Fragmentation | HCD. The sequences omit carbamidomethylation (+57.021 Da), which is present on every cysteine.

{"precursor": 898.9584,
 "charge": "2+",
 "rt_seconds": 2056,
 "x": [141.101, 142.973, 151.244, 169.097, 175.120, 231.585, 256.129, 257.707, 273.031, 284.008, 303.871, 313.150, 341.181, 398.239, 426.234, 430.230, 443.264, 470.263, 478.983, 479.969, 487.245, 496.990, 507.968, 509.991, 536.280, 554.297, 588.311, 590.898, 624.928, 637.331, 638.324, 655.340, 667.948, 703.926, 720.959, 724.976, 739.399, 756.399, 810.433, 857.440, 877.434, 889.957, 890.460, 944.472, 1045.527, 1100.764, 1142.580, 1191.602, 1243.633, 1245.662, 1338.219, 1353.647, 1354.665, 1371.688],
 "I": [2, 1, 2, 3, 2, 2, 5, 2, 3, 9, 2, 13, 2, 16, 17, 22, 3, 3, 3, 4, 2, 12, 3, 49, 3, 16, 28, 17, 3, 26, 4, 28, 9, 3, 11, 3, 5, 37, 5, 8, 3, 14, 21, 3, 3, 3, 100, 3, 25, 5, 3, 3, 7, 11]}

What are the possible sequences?
PASGLQTPTSTPAPGSATR
Estimated confidence: 99%

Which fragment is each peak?
141.101 [a2], 169.097 [b2], 175.120 [y1], 256.129 [b3], 313.150 [b4], 398.239 [a5], 426.234 [b5], 536.280 [b6-H2O], 554.297 [b6], 588.311 [y6], 637.331 [b7-H2O], 655.340 [b7], 756.399 [y8], 857.440 [y9], 889.957 [precursor-H2O^2], 890.460 [precursor-H2O^2 iso1], 944.472 [y10], 1045.527 [y11], 1142.580 [y12], 1191.602 [b13-H2O], 1243.633 [y13], 1354.665 [y14-NH3], 1371.688 [y14]

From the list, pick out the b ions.
b2, b3, b4, b5, b6 and b7.

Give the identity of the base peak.
The ion y12 accounts for m/z 1142.580: the last 12 residues (PTSTPAPGSATR), charge 1+.